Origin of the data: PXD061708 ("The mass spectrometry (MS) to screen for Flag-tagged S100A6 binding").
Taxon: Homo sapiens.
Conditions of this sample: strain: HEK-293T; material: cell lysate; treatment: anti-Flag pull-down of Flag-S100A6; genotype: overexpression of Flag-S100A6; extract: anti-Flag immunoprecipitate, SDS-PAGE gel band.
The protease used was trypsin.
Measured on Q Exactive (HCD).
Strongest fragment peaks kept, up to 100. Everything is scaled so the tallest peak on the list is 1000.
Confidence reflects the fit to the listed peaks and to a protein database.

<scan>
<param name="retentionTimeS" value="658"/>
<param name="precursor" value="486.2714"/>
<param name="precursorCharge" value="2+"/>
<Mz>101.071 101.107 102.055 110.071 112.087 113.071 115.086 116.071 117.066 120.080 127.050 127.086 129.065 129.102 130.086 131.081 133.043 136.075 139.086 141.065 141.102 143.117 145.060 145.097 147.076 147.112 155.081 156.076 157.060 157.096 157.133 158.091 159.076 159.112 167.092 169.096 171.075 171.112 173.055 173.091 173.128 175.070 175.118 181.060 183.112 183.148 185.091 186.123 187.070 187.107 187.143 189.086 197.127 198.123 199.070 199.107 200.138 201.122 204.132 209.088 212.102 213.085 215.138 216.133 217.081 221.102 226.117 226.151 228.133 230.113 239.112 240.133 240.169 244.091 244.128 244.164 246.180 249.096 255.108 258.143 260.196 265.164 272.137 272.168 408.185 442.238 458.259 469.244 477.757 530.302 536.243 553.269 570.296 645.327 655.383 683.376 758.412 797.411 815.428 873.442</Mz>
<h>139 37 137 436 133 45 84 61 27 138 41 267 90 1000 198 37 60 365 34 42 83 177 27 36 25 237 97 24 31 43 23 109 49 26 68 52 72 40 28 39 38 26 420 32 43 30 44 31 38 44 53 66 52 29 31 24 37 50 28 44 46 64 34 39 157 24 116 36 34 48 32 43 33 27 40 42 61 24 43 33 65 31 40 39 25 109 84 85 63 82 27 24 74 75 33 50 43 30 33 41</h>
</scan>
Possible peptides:
#1 [+57.0215]-RIDQLNR, probability 30%
Annotated peaks: immonium Q = 101.071, immonium R-NH3 = 112.087, y1-NH3 = 158.091, y1 = 175.118, y2-NH3 = 272.137, b3 = 442.238, p-NH3^2+ = 477.757, y4 = 530.302, b4-NH3 = 553.269, b4 = 570.296, y5 = 645.327, a5 = 655.383, b5 = 683.376, y6 = 758.412, b6 = 797.411